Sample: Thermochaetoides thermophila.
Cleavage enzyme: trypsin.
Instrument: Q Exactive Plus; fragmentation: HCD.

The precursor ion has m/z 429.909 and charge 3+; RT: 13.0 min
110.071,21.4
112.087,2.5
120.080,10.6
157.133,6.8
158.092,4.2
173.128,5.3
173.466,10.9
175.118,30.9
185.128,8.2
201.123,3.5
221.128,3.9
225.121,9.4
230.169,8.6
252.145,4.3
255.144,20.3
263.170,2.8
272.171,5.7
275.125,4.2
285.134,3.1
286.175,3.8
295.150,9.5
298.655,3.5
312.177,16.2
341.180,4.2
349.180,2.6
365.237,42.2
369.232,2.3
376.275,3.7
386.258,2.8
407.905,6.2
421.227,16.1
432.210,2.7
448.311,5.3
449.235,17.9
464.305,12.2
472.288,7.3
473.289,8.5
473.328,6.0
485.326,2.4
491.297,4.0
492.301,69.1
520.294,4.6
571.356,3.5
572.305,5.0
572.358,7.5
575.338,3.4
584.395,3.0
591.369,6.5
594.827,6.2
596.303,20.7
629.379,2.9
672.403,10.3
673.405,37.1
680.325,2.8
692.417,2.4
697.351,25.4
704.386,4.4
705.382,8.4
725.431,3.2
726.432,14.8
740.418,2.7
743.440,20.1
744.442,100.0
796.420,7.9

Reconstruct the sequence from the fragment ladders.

Precursor record: m/z 429.909 | charge 3+ | neutral mass 1286.705 Da.

The y ions, taken from the C-terminus, build up from water plus a proton (19.018):
y1 175.118: +156.100 = R
y2 312.177: +137.059 = H
y3 449.235: +137.058 = H
y4 596.303: +147.068 = F
y5 697.351: +101.048 = T
y6 796.420: +99.069 = V
The gap from the last y ion to the whole peptide (MH+) is 491.29, which corresponds to a mass that would fit V + Y, after taking off the terminal +229.16

For the b series, read from the N-terminus and start from a proton (1.007):
b2 492.301: +491.294 = a mass that would fit V + Y, after taking off the terminal +229.16
b3 591.369: +99.068 = V
b4 692.417: +101.048 = T

The steps fix <gap 491.294>VTFHHR, where a mass stands for residues that they leave open.

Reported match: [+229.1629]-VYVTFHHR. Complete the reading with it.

The gap of 491.294 is [+229.1629]-VY, calculated 491.295.
Total: 1286.709 Da calculated, 1286.705 Da from the precursor.

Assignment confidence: confident, 99%
Peaks accounted for:
ion	m/z
y1	175.118
y2	312.177
y3	449.235
y3++	225.121
y4	596.303
y4++	298.655
y5	697.351
y5++	349.180
y6	796.420
b2	492.301
b3	591.369
b4	692.417
y1-NH3	158.092
y2-NH3	295.150
y3-NH3	432.210
y5-NH3	680.325
a2	464.305
imm. H	110.071
imm. R-NH3	112.087
imm. F	120.080
intact tag	230.169